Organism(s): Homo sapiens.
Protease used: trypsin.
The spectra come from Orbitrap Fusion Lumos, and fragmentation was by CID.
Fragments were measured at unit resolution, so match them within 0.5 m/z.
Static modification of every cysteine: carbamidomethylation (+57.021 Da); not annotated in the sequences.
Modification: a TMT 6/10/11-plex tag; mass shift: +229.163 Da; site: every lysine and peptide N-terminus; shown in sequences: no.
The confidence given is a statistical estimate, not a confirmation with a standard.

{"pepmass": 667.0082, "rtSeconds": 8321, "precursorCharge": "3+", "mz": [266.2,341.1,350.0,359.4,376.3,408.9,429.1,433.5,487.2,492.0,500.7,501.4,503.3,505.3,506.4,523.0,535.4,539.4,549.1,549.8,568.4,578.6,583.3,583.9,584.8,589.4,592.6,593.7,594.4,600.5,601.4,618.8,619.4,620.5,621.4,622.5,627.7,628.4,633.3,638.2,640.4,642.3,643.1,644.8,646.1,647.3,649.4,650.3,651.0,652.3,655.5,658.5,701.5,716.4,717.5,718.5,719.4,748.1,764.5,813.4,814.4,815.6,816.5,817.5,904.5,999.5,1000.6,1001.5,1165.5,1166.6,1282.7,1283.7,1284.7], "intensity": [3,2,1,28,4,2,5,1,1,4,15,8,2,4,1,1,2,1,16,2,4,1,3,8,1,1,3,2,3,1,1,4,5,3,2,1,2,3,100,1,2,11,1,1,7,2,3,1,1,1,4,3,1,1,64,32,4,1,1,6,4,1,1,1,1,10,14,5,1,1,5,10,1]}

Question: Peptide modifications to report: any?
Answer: Yes, it has oxidation on M4.

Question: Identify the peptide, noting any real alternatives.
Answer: CLYM(+15.99)WPSVPDEK (99%)

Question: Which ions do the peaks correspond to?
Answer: {"y4(2+)": 359.4, "y1": 376.3, "y5(2+)": 408.9, "y7-H2O(2+)": 492.0, "y7(2+)": 500.7, "y2": 505.3, "y2+i": 506.4, "b6(2+)": 549.1, "b7-H2O(2+)": 583.3, "b8-H2O(2+)": 633.3, "b8(2+)": 642.3, "y9-H2O(2+)": 658.5, "y4": 717.5, "y4+i": 718.5, "b4": 813.4, "b5": 999.5, "y7": 1000.6, "y7+i": 1001.5, "b8": 1282.7}